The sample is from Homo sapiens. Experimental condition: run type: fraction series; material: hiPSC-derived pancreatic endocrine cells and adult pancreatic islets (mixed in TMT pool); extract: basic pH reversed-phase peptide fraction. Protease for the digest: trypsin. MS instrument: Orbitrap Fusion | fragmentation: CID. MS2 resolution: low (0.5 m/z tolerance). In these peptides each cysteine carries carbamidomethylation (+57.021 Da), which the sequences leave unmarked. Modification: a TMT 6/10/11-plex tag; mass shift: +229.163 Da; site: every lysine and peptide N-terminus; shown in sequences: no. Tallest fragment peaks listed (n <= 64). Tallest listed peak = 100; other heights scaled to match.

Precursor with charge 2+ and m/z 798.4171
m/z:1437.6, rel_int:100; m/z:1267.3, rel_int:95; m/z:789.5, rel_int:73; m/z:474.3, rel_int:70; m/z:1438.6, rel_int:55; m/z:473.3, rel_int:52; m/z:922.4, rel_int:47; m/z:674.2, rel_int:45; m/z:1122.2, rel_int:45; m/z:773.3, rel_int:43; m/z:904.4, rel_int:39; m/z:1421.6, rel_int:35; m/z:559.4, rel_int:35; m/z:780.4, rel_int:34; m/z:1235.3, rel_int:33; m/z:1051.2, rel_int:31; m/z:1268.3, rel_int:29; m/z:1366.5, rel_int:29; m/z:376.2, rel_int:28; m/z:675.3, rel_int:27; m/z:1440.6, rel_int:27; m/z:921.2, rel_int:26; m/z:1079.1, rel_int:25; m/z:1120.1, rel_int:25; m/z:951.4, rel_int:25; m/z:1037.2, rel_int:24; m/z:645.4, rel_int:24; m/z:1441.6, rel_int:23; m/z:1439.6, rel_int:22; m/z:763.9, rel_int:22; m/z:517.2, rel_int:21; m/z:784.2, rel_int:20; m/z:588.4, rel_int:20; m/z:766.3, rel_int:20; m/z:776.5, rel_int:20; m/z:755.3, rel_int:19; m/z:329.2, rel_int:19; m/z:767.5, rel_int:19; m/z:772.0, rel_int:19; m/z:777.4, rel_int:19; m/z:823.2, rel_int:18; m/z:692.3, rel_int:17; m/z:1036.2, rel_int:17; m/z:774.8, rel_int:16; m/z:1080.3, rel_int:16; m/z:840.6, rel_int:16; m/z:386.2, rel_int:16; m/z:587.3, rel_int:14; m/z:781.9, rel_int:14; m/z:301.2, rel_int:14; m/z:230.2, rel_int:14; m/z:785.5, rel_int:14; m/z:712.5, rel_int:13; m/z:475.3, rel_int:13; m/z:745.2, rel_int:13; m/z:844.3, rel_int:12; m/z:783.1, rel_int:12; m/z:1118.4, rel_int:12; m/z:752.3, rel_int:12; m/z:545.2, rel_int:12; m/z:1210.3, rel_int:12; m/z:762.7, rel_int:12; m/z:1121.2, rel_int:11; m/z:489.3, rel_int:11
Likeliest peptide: VGMQQMFALGER - 0.99
Mods: only the fixed ones
Elemental formula: C66[13C]4H115N18[15N]O19S2
Mass error: +2.1 ppm
Bonds covered: 10 of 11
From protein: Lysophosphatidic acid phosphatase type 6 (ACP6, Q9NPH0)
Location: 127-138
Order not fixed by the main ion series: G10-E11
Peak assignments:
m/z:1437.6, rel_int:100, id:?; m/z:1267.3, rel_int:95, id:y11; m/z:789.5, rel_int:73, id:prec-H2O 2+; m/z:474.3, rel_int:70, id:y4; m/z:1438.6, rel_int:55, id:?; m/z:473.3, rel_int:52, id:?; m/z:922.4, rel_int:47, id:?; m/z:674.2, rel_int:45, id:?; m/z:1122.2, rel_int:45, id:b8; m/z:773.3, rel_int:43, id:b5; m/z:904.4, rel_int:39, id:b6; m/z:1421.6, rel_int:35, id:b11; m/z:559.4, rel_int:35, id:?; m/z:780.4, rel_int:34, id:?; m/z:1235.3, rel_int:33, id:b9; m/z:1051.2, rel_int:31, id:b7; m/z:1268.3, rel_int:29, id:y11 M+1; m/z:1366.5, rel_int:29, id:?; m/z:376.2, rel_int:28, id:?; m/z:675.3, rel_int:27, id:?; m/z:1440.6, rel_int:27, id:?; m/z:921.2, rel_int:26, id:?; m/z:1079.1, rel_int:25, id:y9; m/z:1120.1, rel_int:25, id:?; m/z:951.4, rel_int:25, id:y8; m/z:1037.2, rel_int:24, id:?; m/z:645.4, rel_int:24, id:b4; m/z:1441.6, rel_int:23, id:?; m/z:1439.6, rel_int:22, id:?; m/z:763.9, rel_int:22, id:?; m/z:517.2, rel_int:21, id:b3; m/z:784.2, rel_int:20, id:?; m/z:588.4, rel_int:20, id:?; m/z:766.3, rel_int:20, id:?; m/z:776.5, rel_int:20, id:?; m/z:755.3, rel_int:19, id:b5-H2O; m/z:329.2, rel_int:19, id:b1; m/z:767.5, rel_int:19, id:?; m/z:772.0, rel_int:19, id:?; m/z:777.4, rel_int:19, id:?; m/z:823.2, rel_int:18, id:y7; m/z:692.3, rel_int:17, id:y6; m/z:1036.2, rel_int:17, id:?; m/z:774.8, rel_int:16, id:?; m/z:1080.3, rel_int:16, id:?; m/z:840.6, rel_int:16, id:?; m/z:386.2, rel_int:16, id:b2; m/z:587.3, rel_int:14, id:?; m/z:781.9, rel_int:14, id:?; m/z:301.2, rel_int:14, id:a1; m/z:230.2, rel_int:14, id:?; m/z:785.5, rel_int:14, id:?; m/z:712.5, rel_int:13, id:?; m/z:475.3, rel_int:13, id:y4 M+1; m/z:745.2, rel_int:13, id:a5; m/z:844.3, rel_int:12, id:?; m/z:783.1, rel_int:12, id:?; m/z:1118.4, rel_int:12, id:?; m/z:752.3, rel_int:12, id:?; m/z:545.2, rel_int:12, id:y5; m/z:1210.3, rel_int:12, id:y10; m/z:762.7, rel_int:12, id:?; m/z:1121.2, rel_int:11, id:?; m/z:489.3, rel_int:11, id:a3